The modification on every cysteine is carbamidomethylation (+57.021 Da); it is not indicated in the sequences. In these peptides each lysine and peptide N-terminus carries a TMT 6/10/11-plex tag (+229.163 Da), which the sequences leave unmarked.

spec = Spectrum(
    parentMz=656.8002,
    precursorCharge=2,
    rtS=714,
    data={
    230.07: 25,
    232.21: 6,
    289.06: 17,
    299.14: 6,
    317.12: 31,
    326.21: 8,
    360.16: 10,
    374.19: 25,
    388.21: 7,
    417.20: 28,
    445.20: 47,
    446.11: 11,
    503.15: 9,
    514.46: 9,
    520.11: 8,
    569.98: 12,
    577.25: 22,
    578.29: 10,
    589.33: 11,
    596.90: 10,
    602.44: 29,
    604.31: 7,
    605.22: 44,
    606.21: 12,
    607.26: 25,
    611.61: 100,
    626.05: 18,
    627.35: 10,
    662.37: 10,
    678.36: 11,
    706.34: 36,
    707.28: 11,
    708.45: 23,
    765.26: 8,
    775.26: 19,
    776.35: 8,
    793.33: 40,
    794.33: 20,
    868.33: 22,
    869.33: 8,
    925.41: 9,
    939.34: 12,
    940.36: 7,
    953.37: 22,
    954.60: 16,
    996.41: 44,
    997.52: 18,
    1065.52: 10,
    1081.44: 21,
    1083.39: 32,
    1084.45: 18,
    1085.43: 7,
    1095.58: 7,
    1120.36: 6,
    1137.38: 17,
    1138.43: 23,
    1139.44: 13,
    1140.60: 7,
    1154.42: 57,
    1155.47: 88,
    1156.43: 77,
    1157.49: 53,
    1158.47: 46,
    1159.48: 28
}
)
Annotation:
mz,ion
232.21,y2 +GR
360.16,y3 +Q
520.11,y4 +C
607.26,y5 +S
868.33,y7 +CT
939.34,y8 +A
996.41,y9 +G
317.12,b1 +S
374.19,b2 +G
445.20,b3 +A
605.22,b4 +C
706.34,b5 +T
793.33,b6 +S
953.37,b7 +C
1081.44,b8 +Q
1138.43,b9 +G
503.15,y4-NH3
775.26,b6-H2O
1120.36,b9-H2O
417.20,a3
577.25,a4
678.36,a5
765.26,a6
925.41,a7
446.11,b3 isotope
606.21,b4 isotope
707.28,b5 isotope
794.33,b6 isotope
869.33,y7 isotope
940.36,y8 isotope
997.52,y9 isotope
1139.44,b9 isotope
Leading candidate: SGACTSCQGR - 0.99
Theoretical neutral mass: 1311.5863 Da; Mass error: -0.3 ppm; Source protein: Ferredoxin (PECAL_1P04760, A0A8J2SB03); Residues: 82-91; Organism: Pelagomonas calceolata; Order not shown by the fragments: none

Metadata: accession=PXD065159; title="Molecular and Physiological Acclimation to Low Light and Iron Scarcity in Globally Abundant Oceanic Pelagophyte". The sample originates from Pelagomonas calceolata. Sample conditions: strain: CCMP1756; material: cells; medium: Aquil synthetic seawater; mixed conditions: iron replete, deplete and resupply at high and low light, day and night, plus pooled reference; fraction: 9. The sample was digested using trypsin. Instrument used: LTQ Orbitrap Velos. Fragmentation used: CID. MS2 resolution: low (0.5 m/z tolerance).